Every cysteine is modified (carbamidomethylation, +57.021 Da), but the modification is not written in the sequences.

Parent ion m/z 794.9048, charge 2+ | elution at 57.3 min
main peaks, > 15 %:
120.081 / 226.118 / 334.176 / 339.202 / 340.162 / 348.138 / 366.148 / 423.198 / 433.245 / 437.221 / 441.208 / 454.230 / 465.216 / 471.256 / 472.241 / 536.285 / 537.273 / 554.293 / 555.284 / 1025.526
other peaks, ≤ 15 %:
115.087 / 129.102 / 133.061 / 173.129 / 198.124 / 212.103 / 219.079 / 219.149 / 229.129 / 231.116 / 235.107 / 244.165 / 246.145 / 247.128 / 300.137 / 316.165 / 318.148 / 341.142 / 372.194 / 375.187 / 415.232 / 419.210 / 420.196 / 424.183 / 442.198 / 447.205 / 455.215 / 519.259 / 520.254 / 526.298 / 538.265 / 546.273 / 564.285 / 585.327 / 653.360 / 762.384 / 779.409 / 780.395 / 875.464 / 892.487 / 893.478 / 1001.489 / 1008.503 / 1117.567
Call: MSFVVPNQTLPQ(deam)LN [moderate]; or MSFVVPNQTLPQLN(deam) [very weak]
These differ only in where the modification sits.
Protein's organism: Homo sapiens
Labelled peaks under the best match: 120.081: imm F | 133.061: y(1) | 219.079: b(2) | 246.145: y(2) | 316.165: int. SFV-H2O | 334.176: int. SFV | 340.162: int. PNQ | 348.138: b(3)-H2O | 366.148: b(3) | 375.187: y(3) | 433.245: int. SFVV | 437.221: a(4) | 441.208: int. PNQT | 447.205: b(4)-H2O | 454.230: y(4)-H2O | 455.215: y(4)-NH3 | 465.216: b(4) | 472.241: y(4) | 546.273: b(5)-H2O | 554.293: int. PNQTL | 564.285: b(5) | 585.327: y(5) | 1008.503: y(9)-NH3 | 1025.526: y(9) | 1117.567: b(10)

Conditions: Sample organism: Homo sapiens. The fragments were produced by HCD.